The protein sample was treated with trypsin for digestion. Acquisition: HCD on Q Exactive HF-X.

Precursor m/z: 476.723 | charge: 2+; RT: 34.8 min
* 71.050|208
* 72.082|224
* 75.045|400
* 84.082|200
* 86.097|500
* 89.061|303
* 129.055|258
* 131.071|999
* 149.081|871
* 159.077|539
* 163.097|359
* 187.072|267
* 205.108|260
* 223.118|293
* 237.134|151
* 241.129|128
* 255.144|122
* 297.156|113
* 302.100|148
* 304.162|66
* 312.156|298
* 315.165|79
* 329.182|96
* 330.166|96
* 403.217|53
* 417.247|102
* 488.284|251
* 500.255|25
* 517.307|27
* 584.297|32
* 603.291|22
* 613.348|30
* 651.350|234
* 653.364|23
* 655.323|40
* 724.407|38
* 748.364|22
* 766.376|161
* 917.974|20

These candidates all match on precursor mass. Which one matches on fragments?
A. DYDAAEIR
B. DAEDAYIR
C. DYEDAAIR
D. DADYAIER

Choice D, DADYAIER. The number of matched b and y ions is 2 for A, 2 for B, 0 for C and 7 for D.

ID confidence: secure, 99%
What each peak is:
m/z 86.097: imm L/I
m/z 159.077: a2
m/z 187.072: b2
m/z 302.100: b3
m/z 304.162: y2
m/z 417.247: y3
m/z 488.284: y4
m/z 651.350: y5
m/z 748.364: y6-H2O
m/z 766.376: y6